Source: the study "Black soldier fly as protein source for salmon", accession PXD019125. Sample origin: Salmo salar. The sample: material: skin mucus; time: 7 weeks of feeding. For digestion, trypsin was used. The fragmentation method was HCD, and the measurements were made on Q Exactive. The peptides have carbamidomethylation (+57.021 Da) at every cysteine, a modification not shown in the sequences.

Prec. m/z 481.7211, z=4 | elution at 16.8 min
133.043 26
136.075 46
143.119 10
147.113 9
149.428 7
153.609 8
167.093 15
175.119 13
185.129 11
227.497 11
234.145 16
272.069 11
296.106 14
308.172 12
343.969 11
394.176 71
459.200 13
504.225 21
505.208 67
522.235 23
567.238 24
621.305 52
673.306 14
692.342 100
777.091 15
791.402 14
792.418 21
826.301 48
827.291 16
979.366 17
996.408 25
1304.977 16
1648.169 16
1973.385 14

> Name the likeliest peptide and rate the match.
{"CYRCGEIGHVAVQCSK": "99%"}

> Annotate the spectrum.
mz,ion
147.11,y1
234.15,y2
394.18,y3
522.24,y4
621.31,y5
692.34,y6
791.40,y7
826.30,b6
996.41,b8
567.24,b9++
504.23,y4-H2O
505.21,y4-NH3
133.04,a1
296.11,a2
308.17,int. IGH
459.20,int. AVQC
136.08,Y immonium

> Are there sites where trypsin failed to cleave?
1 skipped, after R3.

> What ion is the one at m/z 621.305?
That's y5 at m/z 621.305, in other words the last 5 residues (VQCSK), charge 1+.

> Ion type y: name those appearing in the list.
y1, y2, y3, y4, y5, y6 and y7.